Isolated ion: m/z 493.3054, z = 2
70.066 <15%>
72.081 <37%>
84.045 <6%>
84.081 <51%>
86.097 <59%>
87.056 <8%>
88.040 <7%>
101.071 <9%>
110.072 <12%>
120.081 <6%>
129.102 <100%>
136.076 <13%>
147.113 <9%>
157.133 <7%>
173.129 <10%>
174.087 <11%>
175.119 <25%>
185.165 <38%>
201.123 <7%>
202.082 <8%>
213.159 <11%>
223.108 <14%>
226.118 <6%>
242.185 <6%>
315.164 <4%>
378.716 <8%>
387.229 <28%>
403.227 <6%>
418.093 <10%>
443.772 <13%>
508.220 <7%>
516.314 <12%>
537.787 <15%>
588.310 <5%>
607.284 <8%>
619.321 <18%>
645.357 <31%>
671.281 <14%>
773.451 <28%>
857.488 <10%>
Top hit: VLKEIVER
Estimated probability: 0.99
Mods: none
Elemental formula: C44H80N12O13
Share of listed intensity explained: 52%
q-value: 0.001
Organism: Homo sapiens
Observed mass: 984.596 Da
Residues the ladder does not order: V6-E7
Identified fragments: [(86.10, "imm L/I"), (84.08, "imm K-NH3"), (185.17, "a2"), (72.08, "imm V"), (645.36, "y5"), (773.45, "y6"), (387.23, "y6^2"), (175.12, "y1"), (443.77, "y7^2"), (516.31, "y4"), (213.16, "b2"), (378.72, "y6-NH3^2"), (84.05, "imm E-H2O"), (242.19, "internal LK"), (403.23, "y3")]

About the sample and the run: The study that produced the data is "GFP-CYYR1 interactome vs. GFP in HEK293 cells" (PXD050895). The sample is from Homo sapiens. Sample conditions: strain: HEK293; material: cell lysate; extract: GFP-Trap affinity pull-down. The peptides result from digestion with trypsin. Mass spectrometer: Q Exactive HF-X. Fragmentation method: HCD.